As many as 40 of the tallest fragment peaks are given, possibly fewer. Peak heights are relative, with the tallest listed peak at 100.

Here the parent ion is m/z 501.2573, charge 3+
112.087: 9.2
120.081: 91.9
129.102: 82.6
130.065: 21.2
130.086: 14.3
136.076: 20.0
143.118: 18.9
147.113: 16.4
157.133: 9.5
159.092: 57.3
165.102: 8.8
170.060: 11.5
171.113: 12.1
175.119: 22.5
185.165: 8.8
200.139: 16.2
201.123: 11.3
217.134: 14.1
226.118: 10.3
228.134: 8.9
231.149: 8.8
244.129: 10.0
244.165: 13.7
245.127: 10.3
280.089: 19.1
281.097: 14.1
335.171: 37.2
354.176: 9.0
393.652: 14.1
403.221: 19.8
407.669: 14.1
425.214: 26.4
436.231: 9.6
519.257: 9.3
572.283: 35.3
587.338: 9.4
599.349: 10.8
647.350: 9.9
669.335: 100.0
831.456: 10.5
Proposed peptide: KFQDKWPFYSR
Reliability: 0.99
Alternative assignments: -
Elemental formula: C73H100N18O17 | Theoretical neutral mass: 1500.7514 Da | Error: -0.9 ppm | Intensity explained: 51% | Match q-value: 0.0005 | Protein match: Ferredoxin domain containing protein (COPRO5265_0514, B5Y7X5) | Residues: 33-43 | Organism: Coprothermobacter proteolyticus | Measured neutral mass: 1500.750 Da | Residues whose order the peaks leave open: K1-D4, Y9-S10
Assignments:
y5 669.335
immonium F 120.081
immonium W 159.092
y5^2 335.171
y4 572.283
y3 425.214
y1 175.119
immonium Y 136.076
y2-17 245.127
int. DK 244.129
b5 647.350
b4 519.257
immonium R-17 112.087

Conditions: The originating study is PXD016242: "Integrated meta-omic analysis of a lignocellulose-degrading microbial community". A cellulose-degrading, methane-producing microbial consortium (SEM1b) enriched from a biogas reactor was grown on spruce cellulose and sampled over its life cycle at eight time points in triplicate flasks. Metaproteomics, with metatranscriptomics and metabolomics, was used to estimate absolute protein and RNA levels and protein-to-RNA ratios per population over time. Experimental condition: organism: SEM1b microbial consortium (Ruminiclostridium thermocellum, Coprothermobacter proteolyticus, Methanothermobacter thermautotrophicus and others); material: cells from culture; medium: spruce cellulose medium; time: 13 h. Cleavage enzyme: trypsin. The instrument was Q Exactive, and the fragmentation method was HCD.